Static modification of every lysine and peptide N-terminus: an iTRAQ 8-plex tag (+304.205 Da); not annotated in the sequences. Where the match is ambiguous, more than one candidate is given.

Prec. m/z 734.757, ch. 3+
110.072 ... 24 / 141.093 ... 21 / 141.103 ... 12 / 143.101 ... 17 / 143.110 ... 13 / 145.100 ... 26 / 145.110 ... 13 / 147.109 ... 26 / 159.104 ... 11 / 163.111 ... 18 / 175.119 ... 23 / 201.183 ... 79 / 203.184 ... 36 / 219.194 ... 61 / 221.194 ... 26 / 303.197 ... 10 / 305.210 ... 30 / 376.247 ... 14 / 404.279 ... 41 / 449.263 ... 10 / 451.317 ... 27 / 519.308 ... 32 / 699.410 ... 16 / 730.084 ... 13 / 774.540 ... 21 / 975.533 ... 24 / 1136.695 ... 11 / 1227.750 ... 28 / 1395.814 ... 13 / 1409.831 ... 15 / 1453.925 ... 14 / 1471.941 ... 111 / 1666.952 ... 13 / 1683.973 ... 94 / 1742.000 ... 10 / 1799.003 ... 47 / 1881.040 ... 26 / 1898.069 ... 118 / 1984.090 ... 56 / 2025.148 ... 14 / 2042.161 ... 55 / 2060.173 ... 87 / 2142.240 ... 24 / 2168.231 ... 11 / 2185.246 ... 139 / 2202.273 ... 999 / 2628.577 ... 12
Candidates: {"VDNWRPAQPLKNR": 0.65}
Measured neutral mass: 2201.249 Da
Assigned peaks: parent at 2202.27, y(11) at 1683.97, y(12) at 1799.00, b(1) at 404.28, b(2) at 519.31, cleaved tag at 305.21, y(8) at 1227.75, b(5) at 975.53, y(1) at 175.12, y(11)-NH3 at 1666.95

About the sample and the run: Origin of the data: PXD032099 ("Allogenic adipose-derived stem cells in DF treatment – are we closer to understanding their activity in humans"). The sample analysed here came from Homo sapiens. The sample: material: wound scraping; clinical group: neuropathic diabetic foot ulcer. The proteins were cleaved with trypsin. Mass spectrometer used: Q Exactive. Fragments with a clear isotope pattern were recalculated as singly charged ions.